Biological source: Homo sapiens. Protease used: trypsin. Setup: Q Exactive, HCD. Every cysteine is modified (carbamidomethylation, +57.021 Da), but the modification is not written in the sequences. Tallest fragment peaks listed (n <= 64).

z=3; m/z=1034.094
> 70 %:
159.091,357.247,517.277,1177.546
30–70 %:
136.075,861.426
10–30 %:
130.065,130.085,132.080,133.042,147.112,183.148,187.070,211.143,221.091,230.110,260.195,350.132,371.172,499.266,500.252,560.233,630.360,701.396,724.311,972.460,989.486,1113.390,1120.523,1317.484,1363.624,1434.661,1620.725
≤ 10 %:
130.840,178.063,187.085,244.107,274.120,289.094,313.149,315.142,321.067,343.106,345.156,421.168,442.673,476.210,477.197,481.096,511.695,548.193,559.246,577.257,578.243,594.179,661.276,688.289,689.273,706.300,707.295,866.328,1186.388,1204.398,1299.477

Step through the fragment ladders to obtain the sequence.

The precursor at m/z 1034.094 with charge 3+ has a neutral mass of 3099.260 Da.

Here is the y series, read from the C-terminus and starting from water plus a proton (19.018):
y1 147.112: +128.094 = K
y2 260.195: +113.083 = L/I
y3 357.247: +97.052 = P
y4 517.277: +160.030 = C(+57.02)
y5 630.360: +113.083 = L/I
y6 701.396: +71.036 = A
y7 861.426: +160.030 = C(+57.02)
y8 989.486: +128.060 = Q
y9 1120.523: +131.037 = M
y10 1177.546: +57.023 = G
y11 1363.624: +186.078 = W
y12 1434.661: +71.037 = A
y(n) 1620.725: +186.064 = a gap that could be W, or A + D, or E + G
How far from the last y ion to MH+? 1479.54 = a gap that this step does not resolve

Reading from the N-terminal end, the b series starts at a proton (1.007):
b2 230.110: +229.103 = a gap that could be Q + T
b(n) 724.311: +494.201 = a gap that this step does not resolve
b(n) 1204.398: +480.087 = a gap that this step does not resolve
b(n) 1317.484: +113.086 = L/I

Given the precursor mass, the b ion at 1317.484 and the y ion at 1620.725 break bonds that are 163.07 apart: Y

Partial sequence: (229.103 Da)(494.201 Da)(480.087 Da)LY(186.064 Da)AWGMQCALCPLK. Leu and Ile weigh the same, so both are written L.

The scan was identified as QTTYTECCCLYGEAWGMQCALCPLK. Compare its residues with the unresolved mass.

The gap of 229.103 is QT, calculated 229.106.
The gap of 494.201 is TYTE, calculated 494.201.
The gap of 480.087 is C[+57.0215]C[+57.0215]C[+57.0215], calculated 480.092.
The gap of 186.064 is GE, calculated 186.064.
The peptide's calculated mass is 3099.273 Da.

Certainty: 99%
Annotation:
130.085	y1-NH3
133.042	imm(C(cam))
136.075	imm(Y)
147.112	y1
159.091	imm(W)
183.148	PL-CO internal
187.070	GE internal
211.143	PL internal
221.091	YG internal
230.110	b2
244.107	WG internal
260.195	y2
274.120	CL internal
289.094	QC internal
313.149	b3-H2O
315.142	AWG internal
321.067	CC internal
345.156	CAL internal
350.132	YGE internal
357.247	y3
371.172	LCP internal
421.168	YGEA internal
476.210	b4-H2O
477.197	b4-NH3
481.096	CCC internal
499.266	y4-H2O
500.252	y4-NH3
517.277	y4
577.257	b5-H2O
578.243	b5-NH3
594.179	CCCL internal
630.360	y5
701.396	y6
706.300	b6-H2O
724.311	b6
861.426	y7
866.328	b7-H2O
972.460	y8-NH3
989.486	y8
1120.523	y9
1177.546	y10
1186.388	b9-H2O
1204.398	b9
1299.477	b10-H2O
1317.484	b10
1363.624	y11
1434.661	y12
1620.725	y14